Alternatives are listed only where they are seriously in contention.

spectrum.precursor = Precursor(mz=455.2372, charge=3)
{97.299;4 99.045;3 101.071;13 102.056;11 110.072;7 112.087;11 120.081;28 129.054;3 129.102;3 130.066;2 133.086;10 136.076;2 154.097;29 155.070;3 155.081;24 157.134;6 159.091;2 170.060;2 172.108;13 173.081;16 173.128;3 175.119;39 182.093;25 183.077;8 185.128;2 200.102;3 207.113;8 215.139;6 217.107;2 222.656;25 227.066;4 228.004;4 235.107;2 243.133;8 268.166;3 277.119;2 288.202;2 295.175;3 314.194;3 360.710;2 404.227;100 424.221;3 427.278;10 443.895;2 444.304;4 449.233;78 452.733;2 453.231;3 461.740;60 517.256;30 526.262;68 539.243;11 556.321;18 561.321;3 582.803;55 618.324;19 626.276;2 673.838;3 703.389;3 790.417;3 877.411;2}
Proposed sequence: QALEDSFEIRR - near certain, 99%
Modifications: none; Elemental formula: C58H94N18O20; Theoretical neutral mass: 1362.6892 Da; Precursor mass error: +0.4 ppm; Matched intensity: 83%; From protein: Carbamoyl phosphate synthase large chain (carB, Q9A4D6); Position in protein: 1047-1057; Species: Caulobacter vibrioides; Observed mass: 1362.690 Da; Residues the ladder does not order: F7-E8, I9-R10
Identified fragments: 175.119 is y1, 444.304 is y3, 222.656 is y3++, 360.710 is y5++, 404.227 is y6++, 461.740 is y7++, 526.262 is y8++, 582.803 is y9++, 618.324 is y10++, 200.102 is b2, 314.194 is y2-NH3, 427.278 is y3-NH3, 556.321 is y4-NH3, 703.389 is y5-NH3, 790.417 is y6-NH3, 452.733 is y7-H2O++, 453.231 is y7-NH3++, 517.256 is y8-H2O++, 182.093 is b2-H2O, 183.077 is b2-NH3, 295.175 is b3-H2O, 424.221 is b4-H2O, 539.243 is b5-H2O, 626.276 is b6-H2O, 101.071 is a1, 172.108 is a2, 449.233 is prec-H2O+++, 157.134 is internal AL-CO, 185.128 is internal AL, 207.113 is internal SF-CO, 215.139 is internal LE-CO, 235.107 is internal SF, 243.133 is internal LE, 277.119 is internal FE, 102.056 is E immonium, 112.087 is R-NH3 immonium, 120.081 is F immonium

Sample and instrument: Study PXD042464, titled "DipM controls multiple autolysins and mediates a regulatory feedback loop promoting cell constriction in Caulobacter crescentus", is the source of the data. The origin of the sample is Caulobacter vibrioides. Experimental condition: strain: NA1000 derivative; material: cells; extract: anti-FLAG co-immunoprecipitation after formaldehyde crosslinking. The protease here was trypsin. Measured on Q Exactive Plus (HCD).